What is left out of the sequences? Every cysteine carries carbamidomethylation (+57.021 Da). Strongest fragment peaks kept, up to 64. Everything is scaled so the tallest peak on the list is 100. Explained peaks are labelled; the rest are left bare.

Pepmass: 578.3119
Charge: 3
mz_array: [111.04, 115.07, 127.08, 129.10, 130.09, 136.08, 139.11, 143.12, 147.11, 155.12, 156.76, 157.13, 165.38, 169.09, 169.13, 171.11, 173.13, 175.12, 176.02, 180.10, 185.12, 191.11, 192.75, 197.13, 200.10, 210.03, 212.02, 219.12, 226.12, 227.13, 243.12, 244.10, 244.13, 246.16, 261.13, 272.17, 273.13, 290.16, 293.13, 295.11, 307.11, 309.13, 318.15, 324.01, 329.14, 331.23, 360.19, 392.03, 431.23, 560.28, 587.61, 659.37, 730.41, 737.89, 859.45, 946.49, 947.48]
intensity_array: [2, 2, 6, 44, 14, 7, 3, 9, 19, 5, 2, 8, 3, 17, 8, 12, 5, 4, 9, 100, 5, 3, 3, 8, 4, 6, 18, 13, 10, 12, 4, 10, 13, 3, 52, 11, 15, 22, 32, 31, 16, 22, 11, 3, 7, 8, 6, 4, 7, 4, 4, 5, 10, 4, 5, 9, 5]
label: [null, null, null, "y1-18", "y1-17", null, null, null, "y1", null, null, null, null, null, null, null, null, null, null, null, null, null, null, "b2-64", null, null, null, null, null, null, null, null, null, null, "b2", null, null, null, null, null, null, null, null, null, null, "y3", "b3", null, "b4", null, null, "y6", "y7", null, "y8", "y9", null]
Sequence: IM[+15.9949]VAIDKSEAAQEALK
Probability: 99%
Also possible: none
PTMs: oxidation on M2
Elemental formula: C74H129N19O26S
Error: +3.6 ppm
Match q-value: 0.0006

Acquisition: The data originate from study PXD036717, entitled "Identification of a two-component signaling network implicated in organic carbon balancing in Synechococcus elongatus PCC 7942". Sample from Synechococcus elongatus PCC 7942 = FACHB-805. The digesting enzyme was trypsin. Analysis was carried out on Q Exactive. The peak lists were processed by MaxQuant, which moves fragments of known charge to their 1+ m/z.